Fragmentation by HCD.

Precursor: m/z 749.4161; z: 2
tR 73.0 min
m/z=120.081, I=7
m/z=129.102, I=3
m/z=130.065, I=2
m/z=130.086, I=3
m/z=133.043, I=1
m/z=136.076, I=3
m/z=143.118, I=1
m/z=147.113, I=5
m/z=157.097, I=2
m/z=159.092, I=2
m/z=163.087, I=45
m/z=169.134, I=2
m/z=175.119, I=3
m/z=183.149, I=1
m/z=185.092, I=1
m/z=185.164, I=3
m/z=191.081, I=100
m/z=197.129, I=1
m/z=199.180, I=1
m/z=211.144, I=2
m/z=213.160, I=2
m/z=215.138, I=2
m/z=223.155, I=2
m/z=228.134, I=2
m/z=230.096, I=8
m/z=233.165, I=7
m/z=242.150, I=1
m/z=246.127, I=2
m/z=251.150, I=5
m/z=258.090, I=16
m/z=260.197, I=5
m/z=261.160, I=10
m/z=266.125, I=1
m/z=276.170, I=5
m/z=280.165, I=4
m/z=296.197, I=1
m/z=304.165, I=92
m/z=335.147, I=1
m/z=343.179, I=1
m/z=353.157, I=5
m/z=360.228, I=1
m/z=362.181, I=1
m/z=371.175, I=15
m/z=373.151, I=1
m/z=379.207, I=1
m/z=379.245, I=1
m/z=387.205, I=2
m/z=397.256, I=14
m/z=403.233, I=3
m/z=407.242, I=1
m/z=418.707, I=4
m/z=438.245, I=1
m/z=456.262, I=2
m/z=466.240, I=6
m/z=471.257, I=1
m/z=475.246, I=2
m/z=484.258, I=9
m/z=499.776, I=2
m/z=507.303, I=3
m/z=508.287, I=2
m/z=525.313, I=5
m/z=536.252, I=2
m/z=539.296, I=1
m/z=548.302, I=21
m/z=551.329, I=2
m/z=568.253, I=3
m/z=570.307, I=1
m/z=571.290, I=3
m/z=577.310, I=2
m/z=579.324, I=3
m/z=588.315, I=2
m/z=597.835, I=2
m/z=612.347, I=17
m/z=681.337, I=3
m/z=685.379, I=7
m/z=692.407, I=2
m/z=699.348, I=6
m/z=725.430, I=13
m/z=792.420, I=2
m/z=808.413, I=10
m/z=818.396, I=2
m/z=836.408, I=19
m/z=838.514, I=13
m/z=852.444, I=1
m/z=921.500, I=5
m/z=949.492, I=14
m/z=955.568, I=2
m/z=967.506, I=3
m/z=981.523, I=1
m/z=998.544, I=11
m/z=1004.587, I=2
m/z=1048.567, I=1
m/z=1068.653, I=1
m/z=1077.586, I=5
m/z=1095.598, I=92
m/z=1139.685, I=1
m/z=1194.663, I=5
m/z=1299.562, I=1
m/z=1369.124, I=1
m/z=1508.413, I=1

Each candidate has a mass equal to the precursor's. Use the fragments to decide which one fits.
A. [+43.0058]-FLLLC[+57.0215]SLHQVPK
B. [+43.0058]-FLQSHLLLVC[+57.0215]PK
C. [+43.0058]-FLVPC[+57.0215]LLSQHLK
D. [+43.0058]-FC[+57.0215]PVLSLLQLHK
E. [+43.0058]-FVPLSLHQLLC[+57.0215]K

Candidate C.

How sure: almost certain
Assignments:
mz,ion
147.113,y1 +K
260.197,y2 +L
397.256,y3 +H
525.313,y4 +Q
612.347,y5 +S
725.430,y6 +L
838.514,y7 +L
998.544,y8 +C[+57.0215]
499.776,y8²⁺
1095.598,y9 +P
548.302,y9²⁺
1194.663,y10 +V
597.835,y10²⁺
191.081,b1 +[+43.0058]-F
304.165,b2 +L
403.233,b3 +V
129.102,y1-H2O
130.086,y1-NH3
379.245,y3-H2O
507.303,y4-H2O
508.287,y4-NH3
981.523,y8-NH3
1077.586,y9-H2O
539.296,y9-H2O²⁺
163.087,a1
276.170,a2
169.134,int VP-CO
185.164,int LV-CO
197.129,int VP
213.160,int LV
223.155,int HL-CO
230.096,int PC[+57.0215]-CO
251.150,int HL
258.090,int PC[+57.0215]
266.125,int QH
335.147,int SQH-H2O
353.157,int SQH
371.175,int PC[+57.0215]L
379.207,int QHL
387.205,int C[+57.0215]LL
466.240,int LSQH
484.258,int PC[+57.0215]LL
571.290,int PC[+57.0215]LLS
699.348,int PC[+57.0215]LLSQ
120.081,F immonium
133.043,C(cam) immonium